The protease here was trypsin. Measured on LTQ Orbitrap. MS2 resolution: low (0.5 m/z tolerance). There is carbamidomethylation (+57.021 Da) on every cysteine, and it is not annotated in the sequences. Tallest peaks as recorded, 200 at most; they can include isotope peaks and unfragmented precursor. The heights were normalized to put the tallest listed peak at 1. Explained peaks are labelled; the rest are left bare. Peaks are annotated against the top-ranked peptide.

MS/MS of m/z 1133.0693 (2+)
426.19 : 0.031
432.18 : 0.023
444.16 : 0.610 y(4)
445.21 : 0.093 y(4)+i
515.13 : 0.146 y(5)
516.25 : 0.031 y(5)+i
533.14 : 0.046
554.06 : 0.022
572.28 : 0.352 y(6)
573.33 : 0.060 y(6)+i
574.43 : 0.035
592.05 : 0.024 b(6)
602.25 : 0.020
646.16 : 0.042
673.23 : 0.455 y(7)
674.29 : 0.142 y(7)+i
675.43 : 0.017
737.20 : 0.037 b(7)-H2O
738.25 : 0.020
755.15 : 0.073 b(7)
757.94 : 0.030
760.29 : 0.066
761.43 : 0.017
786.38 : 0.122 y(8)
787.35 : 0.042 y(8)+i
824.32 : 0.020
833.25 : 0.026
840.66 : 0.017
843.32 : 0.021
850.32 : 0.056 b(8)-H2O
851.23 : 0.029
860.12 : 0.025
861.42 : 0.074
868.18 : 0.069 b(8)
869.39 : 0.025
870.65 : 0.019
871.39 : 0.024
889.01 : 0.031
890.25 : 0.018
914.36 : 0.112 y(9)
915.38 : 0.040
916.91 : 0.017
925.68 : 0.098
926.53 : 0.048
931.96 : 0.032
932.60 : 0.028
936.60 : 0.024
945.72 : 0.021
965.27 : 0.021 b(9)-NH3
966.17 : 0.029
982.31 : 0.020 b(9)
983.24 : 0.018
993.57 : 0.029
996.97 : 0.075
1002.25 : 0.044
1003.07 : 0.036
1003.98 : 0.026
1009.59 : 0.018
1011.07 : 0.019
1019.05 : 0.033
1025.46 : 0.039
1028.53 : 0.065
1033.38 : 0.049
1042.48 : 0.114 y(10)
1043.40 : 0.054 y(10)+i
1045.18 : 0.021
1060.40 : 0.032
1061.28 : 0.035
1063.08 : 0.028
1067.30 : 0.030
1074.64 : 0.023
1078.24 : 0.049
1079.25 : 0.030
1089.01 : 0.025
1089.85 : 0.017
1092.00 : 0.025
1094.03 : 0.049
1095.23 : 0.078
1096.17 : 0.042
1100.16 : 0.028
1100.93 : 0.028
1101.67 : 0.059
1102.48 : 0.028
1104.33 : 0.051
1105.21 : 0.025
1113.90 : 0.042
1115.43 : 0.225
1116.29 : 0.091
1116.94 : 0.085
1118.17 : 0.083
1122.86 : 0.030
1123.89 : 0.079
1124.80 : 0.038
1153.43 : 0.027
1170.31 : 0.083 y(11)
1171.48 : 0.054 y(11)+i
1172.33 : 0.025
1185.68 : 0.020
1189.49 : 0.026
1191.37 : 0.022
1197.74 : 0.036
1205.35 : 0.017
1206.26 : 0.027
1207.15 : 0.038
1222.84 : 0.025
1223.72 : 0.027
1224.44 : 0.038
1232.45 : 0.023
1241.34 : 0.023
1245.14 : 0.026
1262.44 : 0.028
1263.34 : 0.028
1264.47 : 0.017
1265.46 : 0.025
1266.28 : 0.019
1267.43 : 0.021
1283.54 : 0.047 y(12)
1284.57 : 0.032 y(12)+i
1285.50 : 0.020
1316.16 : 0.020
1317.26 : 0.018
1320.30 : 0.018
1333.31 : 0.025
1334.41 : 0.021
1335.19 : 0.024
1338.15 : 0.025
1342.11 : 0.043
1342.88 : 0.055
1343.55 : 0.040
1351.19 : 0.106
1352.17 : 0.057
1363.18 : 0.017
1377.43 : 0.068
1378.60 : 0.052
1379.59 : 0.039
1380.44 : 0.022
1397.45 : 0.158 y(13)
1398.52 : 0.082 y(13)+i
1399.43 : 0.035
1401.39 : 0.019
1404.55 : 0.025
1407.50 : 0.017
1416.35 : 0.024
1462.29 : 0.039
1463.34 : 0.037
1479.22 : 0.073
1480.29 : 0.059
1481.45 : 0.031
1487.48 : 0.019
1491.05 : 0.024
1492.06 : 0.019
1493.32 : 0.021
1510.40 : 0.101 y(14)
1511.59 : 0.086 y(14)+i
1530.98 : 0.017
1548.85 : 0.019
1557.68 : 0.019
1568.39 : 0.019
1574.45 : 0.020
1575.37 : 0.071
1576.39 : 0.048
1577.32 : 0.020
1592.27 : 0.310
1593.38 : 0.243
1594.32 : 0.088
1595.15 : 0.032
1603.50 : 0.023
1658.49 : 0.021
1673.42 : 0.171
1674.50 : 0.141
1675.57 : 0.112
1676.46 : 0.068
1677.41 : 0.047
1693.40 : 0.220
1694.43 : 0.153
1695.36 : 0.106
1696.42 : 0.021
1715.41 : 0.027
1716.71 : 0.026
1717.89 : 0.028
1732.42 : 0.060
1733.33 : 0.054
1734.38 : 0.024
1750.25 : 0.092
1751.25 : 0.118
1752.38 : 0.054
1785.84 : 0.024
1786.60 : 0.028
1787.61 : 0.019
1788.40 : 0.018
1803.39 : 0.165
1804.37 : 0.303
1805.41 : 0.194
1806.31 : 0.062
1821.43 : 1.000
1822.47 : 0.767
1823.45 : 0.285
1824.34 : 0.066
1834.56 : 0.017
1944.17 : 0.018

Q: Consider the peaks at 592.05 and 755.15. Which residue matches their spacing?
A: The residue matching the gap of 163.10 is tyrosine (Y), residue mass 163.06.

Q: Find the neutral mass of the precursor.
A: 2264.124 Da, found by subtracting 1.00728 from the m/z and multiplying the difference by 2.

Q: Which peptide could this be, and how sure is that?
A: SGQYGVYLNLQQQITGAPDGR (confidence 99%)

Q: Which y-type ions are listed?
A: y4, y5, y6, y7, y8, y9, y10, y11, y12, y13 and y14.

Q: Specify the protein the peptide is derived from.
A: Porin (oprB, A0A2P4RBE3, Ralstonia pickettii), residues 310 to 330.